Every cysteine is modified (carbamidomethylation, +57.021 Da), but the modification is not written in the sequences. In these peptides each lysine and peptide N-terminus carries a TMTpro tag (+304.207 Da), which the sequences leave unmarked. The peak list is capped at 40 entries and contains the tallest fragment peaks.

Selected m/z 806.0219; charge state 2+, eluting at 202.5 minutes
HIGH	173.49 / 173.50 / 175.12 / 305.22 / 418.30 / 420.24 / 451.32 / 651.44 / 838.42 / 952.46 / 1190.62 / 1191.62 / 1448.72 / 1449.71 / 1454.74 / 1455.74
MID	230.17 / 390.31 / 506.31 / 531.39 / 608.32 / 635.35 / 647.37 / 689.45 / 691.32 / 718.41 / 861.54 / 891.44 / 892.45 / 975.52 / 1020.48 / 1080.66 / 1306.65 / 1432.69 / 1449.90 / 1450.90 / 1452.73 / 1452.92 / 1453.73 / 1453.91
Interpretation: LIGTATVSLK (firm, 99%)
Elemental formula: C61[13C]14H133N13[15N]4O20 | Error: +1.8 ppm | Matched intensity: 19% | Cleavages seen: 6 of 9 | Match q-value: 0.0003 | Observed mass: 1610.029 Da | Residues the ladder does not order: G3-T4, A5-T6, S8-L9
Explained peaks: 305.22 [cleaved tag] | 390.31 [a1] | 418.30 [b1] | 451.32 [y1] | 531.39 [b2] | 651.44 [y3] | 689.45 [b4] | 861.54 [b6] | 1080.66 [y8]

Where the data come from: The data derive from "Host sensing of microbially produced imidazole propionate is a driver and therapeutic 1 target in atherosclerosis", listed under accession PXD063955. Sampled organism(s): Mus musculus. Protease used: trypsin. Instrument: Orbitrap Fusion (fragmentation by HCD).